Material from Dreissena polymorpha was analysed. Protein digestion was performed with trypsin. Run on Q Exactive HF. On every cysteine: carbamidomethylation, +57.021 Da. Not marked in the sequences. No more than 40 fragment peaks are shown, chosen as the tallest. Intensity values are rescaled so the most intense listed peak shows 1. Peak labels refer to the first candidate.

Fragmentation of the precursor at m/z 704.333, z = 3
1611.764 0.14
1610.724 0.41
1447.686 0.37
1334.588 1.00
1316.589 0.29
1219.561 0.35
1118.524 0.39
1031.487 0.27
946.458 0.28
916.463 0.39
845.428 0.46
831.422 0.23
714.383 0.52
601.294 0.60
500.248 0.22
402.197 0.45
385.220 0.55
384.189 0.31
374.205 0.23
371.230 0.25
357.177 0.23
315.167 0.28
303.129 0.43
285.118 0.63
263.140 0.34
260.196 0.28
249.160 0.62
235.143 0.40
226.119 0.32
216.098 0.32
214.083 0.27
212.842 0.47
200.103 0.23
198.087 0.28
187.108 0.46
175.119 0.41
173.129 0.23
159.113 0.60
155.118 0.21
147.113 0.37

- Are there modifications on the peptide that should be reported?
  The answer is no.

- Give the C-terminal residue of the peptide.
  Lysine [K].

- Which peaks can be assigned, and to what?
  [(147.113, "y1"), (159.113, "a2"), (187.108, "b2"), (198.087, "int(GSA-H2O)"), (216.098, "int(GSA)"), (226.119, "b3-H2O"), (235.143, "int(VY-CO)"), (263.140, "int(VY)"), (303.129, "int(SGSA)"), (315.167, "int(GSAV)"), (374.205, "a5"), (384.189, "b5-H2O"), (385.220, "y3"), (402.197, "b5"), (500.248, "y4"), (601.294, "y5"), (714.383, "y6"), (845.428, "y7"), (916.463, "y8"), (1031.487, "y9"), (1118.524, "y10"), (1219.561, "y11"), (1316.589, "y12-H2O"), (1334.588, "y12"), (1447.686, "y13"), (1610.724, "y14"), (1611.764, "b16")]

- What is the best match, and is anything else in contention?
  VSGSAVYIDTSDAMLTDHTK
Certainty: 90%

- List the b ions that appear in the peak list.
  b2, b5 and b16.

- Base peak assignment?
  The ion at m/z 1334.588 is y12, corresponding to the last 12 residues (DTSDAMLTDHTK), charge 1+.

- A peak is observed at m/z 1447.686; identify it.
  The peak at m/z 1447.686 belongs to y13, i.e. the last 13 residues (IDTSDAMLTDHTK), charge 1+.